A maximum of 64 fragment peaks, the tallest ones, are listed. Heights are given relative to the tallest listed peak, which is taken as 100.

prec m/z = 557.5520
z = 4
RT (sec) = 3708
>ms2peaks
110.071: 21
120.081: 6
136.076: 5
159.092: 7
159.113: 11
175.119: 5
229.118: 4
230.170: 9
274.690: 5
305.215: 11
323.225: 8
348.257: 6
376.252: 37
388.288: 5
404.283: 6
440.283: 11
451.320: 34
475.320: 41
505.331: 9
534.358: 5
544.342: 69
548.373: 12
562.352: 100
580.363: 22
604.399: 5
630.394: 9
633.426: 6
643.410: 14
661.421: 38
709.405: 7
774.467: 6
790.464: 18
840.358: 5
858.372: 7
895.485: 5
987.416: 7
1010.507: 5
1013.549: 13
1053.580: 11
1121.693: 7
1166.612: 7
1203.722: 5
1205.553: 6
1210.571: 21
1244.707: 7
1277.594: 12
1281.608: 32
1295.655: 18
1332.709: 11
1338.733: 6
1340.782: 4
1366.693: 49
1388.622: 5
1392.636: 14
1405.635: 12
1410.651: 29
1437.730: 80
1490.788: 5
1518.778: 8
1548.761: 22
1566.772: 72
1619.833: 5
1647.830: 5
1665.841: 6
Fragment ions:
y(1) +K[TMTpro] 451.320
y(2) +E 580.363
y(3) +E 709.405
y(4) +W 895.485
y(5) +D 1010.507
y(6) +R 1166.612
y(7) +E 1295.655
y(8) +A 1366.693
y(9) +A 1437.730
y(10) +E 1566.772
y(11) +V 1665.841
b(1) +[TMTpro]-A 376.252
b(2) +V 475.320
b(3) +S 562.352
b(4) +V 661.421
b(5) +E 790.464
b(10) 1332.709
b(11) +W 1518.778
b(12) +E 1647.830
y(10)-H2O 1548.761
b(3)-H2O 544.342
b(4)-H2O 643.410
a(1) 348.257
a(3) 534.358
a(4) 633.426
a(11) 1490.788
a(12) 1619.833
internal VE 229.118
Imm-W 159.092
whole tag 305.215
Best candidate: [TMTpro]-AVSVEAAERDWEEK[TMTpro] (almost certain, 99%)
Elemental formula: C85[13C]14H157N21[15N]4O32
Mass error: +0.5 ppm
Bonds covered: 13 of 13
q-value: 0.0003
Source protein: SRC kinase signaling inhibitor 1 (Srcin1, Q9QXY2)
Species: Rattus norvegicus

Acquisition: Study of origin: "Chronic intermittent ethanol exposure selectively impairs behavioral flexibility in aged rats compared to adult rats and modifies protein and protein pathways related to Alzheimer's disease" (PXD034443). The sample material stems from Rattus norvegicus. Sample details: material: hippocampus; time: young adult (8 weeks old at start); tmt mix: ethanol gavage and water gavage rats; fraction: 15. Proteolytic enzyme: trypsin. The mass spectrometer used for acquisition was Q Exactive HF.